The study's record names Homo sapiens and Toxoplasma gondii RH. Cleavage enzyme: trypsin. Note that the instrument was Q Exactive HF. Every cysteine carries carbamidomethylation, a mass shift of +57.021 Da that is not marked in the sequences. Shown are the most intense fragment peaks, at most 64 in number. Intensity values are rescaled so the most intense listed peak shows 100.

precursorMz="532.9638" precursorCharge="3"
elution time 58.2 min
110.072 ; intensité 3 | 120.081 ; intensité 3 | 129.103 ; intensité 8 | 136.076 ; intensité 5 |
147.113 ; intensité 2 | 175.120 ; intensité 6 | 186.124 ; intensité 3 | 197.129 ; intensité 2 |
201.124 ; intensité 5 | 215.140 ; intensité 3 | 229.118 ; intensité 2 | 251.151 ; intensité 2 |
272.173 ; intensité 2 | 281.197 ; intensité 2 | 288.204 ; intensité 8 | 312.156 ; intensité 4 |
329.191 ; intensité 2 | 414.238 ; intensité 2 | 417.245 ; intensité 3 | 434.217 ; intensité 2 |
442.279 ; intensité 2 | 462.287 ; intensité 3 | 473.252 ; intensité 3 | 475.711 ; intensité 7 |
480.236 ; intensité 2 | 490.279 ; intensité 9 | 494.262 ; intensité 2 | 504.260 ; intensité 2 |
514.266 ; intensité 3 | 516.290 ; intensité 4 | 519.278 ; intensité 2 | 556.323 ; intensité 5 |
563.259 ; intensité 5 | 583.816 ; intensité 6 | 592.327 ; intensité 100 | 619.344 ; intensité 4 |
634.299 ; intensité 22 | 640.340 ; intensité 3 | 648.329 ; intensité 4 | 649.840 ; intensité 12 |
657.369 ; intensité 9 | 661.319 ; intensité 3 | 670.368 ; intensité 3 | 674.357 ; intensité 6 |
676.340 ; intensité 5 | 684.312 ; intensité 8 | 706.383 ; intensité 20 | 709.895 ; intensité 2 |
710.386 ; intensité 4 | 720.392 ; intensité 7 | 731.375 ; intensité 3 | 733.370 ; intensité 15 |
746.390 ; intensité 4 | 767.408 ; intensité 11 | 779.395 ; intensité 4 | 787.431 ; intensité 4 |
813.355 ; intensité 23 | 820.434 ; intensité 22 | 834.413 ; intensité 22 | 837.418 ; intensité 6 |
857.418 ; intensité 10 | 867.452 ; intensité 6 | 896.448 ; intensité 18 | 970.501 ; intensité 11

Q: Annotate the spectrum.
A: {"y1": 175.12, "y2": 288.20, "y3": 417.25, "y5": 661.32, "y8 2+": 494.26, "y10 2+": 592.33, "y11 2+": 649.84, "y12 2+": 706.38, "b2": 186.12, "b4": 414.24, "y4-H2O": 514.27, "y7-NH3": 857.42, "y8-NH3": 970.50, "y10-NH3 2+": 583.82, "b3-H2O": 281.20, "int(DPV)": 312.16}

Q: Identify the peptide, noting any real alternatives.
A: GKLDPVIGREDEIR (confident, 99%)
Probable second peptide in the scan: EIYTNLGPR, charge 2, m/z 531.78; its peaks: y2 272.17, y3 329.19, y4 442.28, y5 556.32, y6 657.37, y7 820.43